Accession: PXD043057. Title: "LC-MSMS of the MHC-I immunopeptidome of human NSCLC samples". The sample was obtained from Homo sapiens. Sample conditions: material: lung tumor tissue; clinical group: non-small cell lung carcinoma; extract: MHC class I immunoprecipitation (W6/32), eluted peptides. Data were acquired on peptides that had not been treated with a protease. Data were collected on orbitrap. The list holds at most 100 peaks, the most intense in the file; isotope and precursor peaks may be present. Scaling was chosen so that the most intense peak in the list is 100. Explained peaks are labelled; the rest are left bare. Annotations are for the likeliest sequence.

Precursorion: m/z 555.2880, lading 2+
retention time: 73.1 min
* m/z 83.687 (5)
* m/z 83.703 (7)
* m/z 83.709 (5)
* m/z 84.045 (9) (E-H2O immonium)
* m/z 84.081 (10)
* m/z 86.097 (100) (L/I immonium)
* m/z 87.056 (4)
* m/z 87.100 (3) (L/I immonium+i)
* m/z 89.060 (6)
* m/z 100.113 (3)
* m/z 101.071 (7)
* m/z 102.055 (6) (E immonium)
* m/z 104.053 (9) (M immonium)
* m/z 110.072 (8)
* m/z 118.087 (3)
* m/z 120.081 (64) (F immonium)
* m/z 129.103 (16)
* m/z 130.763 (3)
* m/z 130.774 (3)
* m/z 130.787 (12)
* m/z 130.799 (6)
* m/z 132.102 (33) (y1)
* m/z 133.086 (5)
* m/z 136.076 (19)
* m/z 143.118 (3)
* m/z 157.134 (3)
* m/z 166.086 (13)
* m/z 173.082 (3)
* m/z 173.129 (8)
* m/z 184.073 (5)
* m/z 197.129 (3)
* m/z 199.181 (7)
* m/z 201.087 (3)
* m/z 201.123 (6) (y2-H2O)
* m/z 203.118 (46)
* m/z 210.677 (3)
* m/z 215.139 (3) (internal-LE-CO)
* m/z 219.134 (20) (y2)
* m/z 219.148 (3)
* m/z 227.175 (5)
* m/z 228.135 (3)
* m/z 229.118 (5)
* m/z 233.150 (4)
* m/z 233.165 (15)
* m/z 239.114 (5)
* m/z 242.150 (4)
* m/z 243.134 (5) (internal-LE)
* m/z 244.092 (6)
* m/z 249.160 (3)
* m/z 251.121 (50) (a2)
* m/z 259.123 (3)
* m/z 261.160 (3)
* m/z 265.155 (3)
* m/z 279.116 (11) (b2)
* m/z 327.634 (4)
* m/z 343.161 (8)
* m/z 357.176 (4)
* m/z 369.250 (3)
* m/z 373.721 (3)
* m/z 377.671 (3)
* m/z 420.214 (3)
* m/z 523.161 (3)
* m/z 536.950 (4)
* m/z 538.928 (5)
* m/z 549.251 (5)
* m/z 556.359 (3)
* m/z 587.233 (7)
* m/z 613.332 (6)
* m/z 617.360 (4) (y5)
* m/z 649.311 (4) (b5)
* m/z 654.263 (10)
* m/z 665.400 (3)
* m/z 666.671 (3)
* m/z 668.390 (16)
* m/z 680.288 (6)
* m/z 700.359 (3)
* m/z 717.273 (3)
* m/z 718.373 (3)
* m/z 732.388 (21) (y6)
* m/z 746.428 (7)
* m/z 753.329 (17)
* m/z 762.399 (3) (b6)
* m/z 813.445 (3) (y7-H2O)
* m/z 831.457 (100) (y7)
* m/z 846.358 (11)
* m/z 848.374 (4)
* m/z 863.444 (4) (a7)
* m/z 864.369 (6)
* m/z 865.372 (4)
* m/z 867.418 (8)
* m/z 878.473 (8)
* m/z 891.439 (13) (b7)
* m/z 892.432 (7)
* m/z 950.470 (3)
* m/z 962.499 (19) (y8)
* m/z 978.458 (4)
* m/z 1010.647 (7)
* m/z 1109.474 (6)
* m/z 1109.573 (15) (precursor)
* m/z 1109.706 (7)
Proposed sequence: FMVDRLESL
Confidence in the match: high, 99%
Mods: none
Chemical formula: C49H80N12O15S
Theoretical neutral mass: 1108.5587 Da
Precursor mass error: +2.5 ppm
Share of listed intensity explained: 51%
Cleavages seen: 8 of 8
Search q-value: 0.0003
Protein match: Maspardin (SPG21, Q9NZD8)
Order taken from the database: none